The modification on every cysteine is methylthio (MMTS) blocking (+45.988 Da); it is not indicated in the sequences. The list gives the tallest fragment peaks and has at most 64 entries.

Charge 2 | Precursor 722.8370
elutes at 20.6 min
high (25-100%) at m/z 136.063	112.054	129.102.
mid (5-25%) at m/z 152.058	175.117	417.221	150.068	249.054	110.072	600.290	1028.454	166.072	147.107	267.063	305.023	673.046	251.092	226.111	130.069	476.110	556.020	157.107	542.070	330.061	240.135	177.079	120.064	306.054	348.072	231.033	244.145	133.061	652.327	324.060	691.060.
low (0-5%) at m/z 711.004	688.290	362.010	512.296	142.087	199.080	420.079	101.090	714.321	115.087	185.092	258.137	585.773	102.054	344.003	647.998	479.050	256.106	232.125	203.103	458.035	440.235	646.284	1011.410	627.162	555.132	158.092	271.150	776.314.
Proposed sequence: RNHYVEGGDAGNR, highly likely
Formula: C58H89N23O21; Share of listed intensity explained: 15%; Measured neutral mass: 1443.659 Da; Order not fixed by the main ion series: R1-N2, H3-E6, G7-D9, A10-N12
Identified fragments: 102.054 E immonium, 110.072 H immonium, 157.107 y1-H2O, 158.092 y1-NH3, 175.117 y1, 271.150 b2, 417.221 y4, 646.284 y7, 652.327 b5-H2O, 714.321 p-NH3++, 1011.410 b9-NH3, 1028.454 b9

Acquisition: The sample comes from Solanum tuberosum. Sample details: material: tuber tissue. Protease used: trypsin. The instrument used was Q Exactive.